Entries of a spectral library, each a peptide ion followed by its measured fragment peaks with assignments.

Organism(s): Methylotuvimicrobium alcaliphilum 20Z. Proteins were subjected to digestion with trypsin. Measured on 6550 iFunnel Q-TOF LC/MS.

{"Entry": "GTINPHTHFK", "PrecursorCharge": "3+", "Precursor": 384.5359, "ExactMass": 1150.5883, "mass": [70.065, 72.080, 74.060, 84.081, 86.089, 87.100, 110.070, 113.070, 120.080, 129.100, 131.081, 136.074, 141.064, 143.118, 147.111, 159.076, 171.134, 175.118, 187.145, 199.143, 200.144, 207.114, 226.153, 228.135, 233.130, 235.117, 242.148, 244.163, 254.151, 255.150, 272.171, 279.690, 290.169, 294.162, 326.166, 327.514, 334.847, 335.178, 340.151, 359.525, 365.530, 366.194, 368.192, 372.527, 372.853, 374.697, 375.208, 376.194, 377.712, 378.205, 378.531, 380.871, 386.225, 386.794, 387.224, 404.228, 429.713, 431.720, 432.210, 432.709, 440.724, 464.868, 480.253, 488.262, 497.267, 506.208, 571.320, 572.316, 574.322, 668.325, 670.382, 766.395], "intensity": [0.145, 0.237, 0.120, 0.114, 1.000, 0.079, 0.163, 0.270, 0.084, 0.121, 0.788, 0.054, 0.082, 0.063, 0.077, 0.571, 0.329, 0.056, 0.141, 0.382, 0.215, 0.060, 0.089, 0.186, 0.111, 0.063, 0.055, 0.094, 0.059, 0.074, 0.076, 0.050, 0.088, 0.101, 0.097, 0.072, 0.055, 0.100, 0.058, 0.058, 0.320, 0.052, 0.060, 0.193, 0.066, 0.059, 0.055, 0.051, 0.057, 0.194, 0.832, 0.054, 0.303, 0.225, 0.653, 0.055, 0.051, 0.126, 0.052, 0.067, 0.407, 0.064, 0.054, 0.082, 1.000, 0.090, 0.482, 0.129, 0.137, 0.051, 0.065, 0.212], "label": ["Imm-P", "", "y1(2+)", "Imm-K-NH3", "", "", "Imm-H", "", "Imm-F", "y1-H2O", "a2", "", "b2-H2O", "", "y1", "b2", "", "", "", "", "", "", "", "internal IN", "", "internal PH", "", "a3", "b3-H2O", "", "", "", "", "", "y5-H2O(2+)", "", "", "y5(2+)", "", "", "y9(3+)", "", "b4-H2O", "", "", "y6-H2O(2+)", "", "", "", "", "precursor-H2O(3+)", "", "", "", "", "", "b8(2+)", "y7-H2O(2+)", "y7-NH3(2+)", "", "y7(2+)", "", "", "y8-H2O(2+)", "y8(2+)", "", "", "", "", "", "", "y6"]}
Confidence: almost certain, 99%

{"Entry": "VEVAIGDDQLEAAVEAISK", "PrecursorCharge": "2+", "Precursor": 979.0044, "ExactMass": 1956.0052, "mass": [70.064, 72.080, 86.095, 89.068, 147.075, 171.112, 229.118, 234.144, 263.139, 272.164, 304.184, 328.186, 347.224, 348.231, 386.203, 399.220, 413.237, 439.141, 465.241, 467.212, 484.317, 512.307, 526.274, 547.305, 573.806, 619.271, 638.000, 646.373, 649.380, 669.816, 681.316, 684.356, 778.006, 780.394, 788.448, 815.414, 816.438, 839.965, 842.316, 861.400, 895.520, 895.919, 917.486, 920.416, 927.141, 927.487, 933.367, 934.428, 940.457, 955.064, 960.462, 970.503, 974.080, 980.902, 981.110, 981.480, 981.800, 982.060, 982.449, 989.405, 1036.207, 1040.505, 1061.463, 1061.743, 1091.498, 1112.182, 1116.019, 1201.589, 1249.561, 1250.596, 1299.696, 1445.706, 1446.714], "intensity": [0.146, 0.205, 0.563, 0.099, 0.168, 0.084, 0.281, 0.094, 0.080, 0.128, 0.087, 0.215, 0.087, 0.143, 0.247, 0.344, 0.088, 0.082, 0.099, 0.090, 0.115, 0.468, 0.109, 0.182, 0.097, 0.097, 0.102, 0.125, 0.099, 0.093, 0.081, 0.116, 0.086, 0.212, 0.162, 0.115, 0.133, 0.106, 0.090, 0.476, 0.089, 0.091, 0.091, 0.088, 0.111, 0.090, 0.087, 0.089, 0.091, 0.090, 0.083, 0.096, 0.114, 1.000, 0.679, 0.640, 0.094, 0.229, 0.206, 0.089, 0.095, 0.086, 0.099, 0.101, 0.109, 0.088, 0.164, 0.089, 0.173, 0.083, 0.097, 0.214, 0.216], "label": ["", "Imm-V", "Imm-L/I", "", "", "", "b2", "y2", "", "", "", "b3", "y3", "", "", "b4", "internal EVAI", "", "", "", "", "b5", "", "y5", "", "", "", "y6", "", "", "", "b7", "", "", "y8", "y16(2+)", "", "", "", "", "", "", "y9", "", "", "", "", "", "", "", "", "precursor-NH3(2+)", "", "", "", "", "", "", "", "", "", "", "", "", "", "", "", "", "", "", "", "y14", "y14 M+1"]}
Confidence: almost certain, 99%

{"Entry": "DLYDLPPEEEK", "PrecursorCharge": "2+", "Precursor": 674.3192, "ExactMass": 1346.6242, "mass": [86.096, 120.080, 123.041, 129.114, 130.085, 133.058, 136.075, 144.078, 152.060, 157.133, 171.111, 173.054, 185.125, 189.068, 201.124, 213.161, 215.136, 229.118, 251.106, 258.161, 263.136, 279.096, 284.197, 286.157, 290.169, 294.176, 301.184, 314.169, 315.183, 316.178, 319.166, 343.175, 344.191, 346.175, 364.669, 369.190, 370.188, 387.203, 391.222, 392.188, 410.316, 457.239, 472.282, 482.273, 500.286, 507.207, 508.224, 512.304, 544.770, 583.309, 589.761, 593.295, 601.333, 620.295, 624.851, 631.291, 640.346, 650.652, 659.354, 664.510, 664.966, 665.329, 668.345, 676.361, 676.792, 677.355, 678.388, 728.346, 794.384, 835.385, 836.380, 841.432, 902.909, 934.447, 956.458, 1047.523, 1119.513], "intensity": [0.355, 0.061, 0.057, 0.085, 0.092, 0.057, 0.557, 0.054, 0.055, 0.135, 0.069, 0.065, 0.252, 0.063, 0.339, 0.092, 0.097, 0.396, 0.054, 0.109, 0.103, 0.132, 0.080, 0.155, 0.156, 0.059, 0.085, 0.075, 0.073, 0.056, 0.062, 0.141, 0.071, 0.077, 0.069, 0.181, 0.056, 0.248, 0.133, 0.240, 0.054, 0.067, 0.079, 0.334, 0.066, 0.319, 0.079, 0.074, 0.056, 0.245, 0.070, 0.069, 0.171, 0.361, 0.137, 0.074, 0.062, 0.094, 0.056, 0.054, 0.078, 0.075, 0.053, 0.842, 0.240, 0.368, 0.287, 1.000, 0.052, 0.098, 0.118, 0.124, 0.055, 0.070, 0.264, 0.053, 0.214], "label": ["Imm-L/I", "", "", "", "y1-NH3", "", "Imm-Y", "", "", "", "", "", "", "", "a2", "", "", "b2", "", "", "", "", "", "", "", "", "", "", "", "", "", "", "", "", "", "", "", "", "", "b3", "", "", "", "", "", "b4", "", "", "", "", "", "", "", "b5", "", "y5", "", "", "", "", "", "", "", "", "", "", "", "y6", "", "", "", "y7", "", "", "y8", "", "y9"]}
Confidence: almost certain, 99%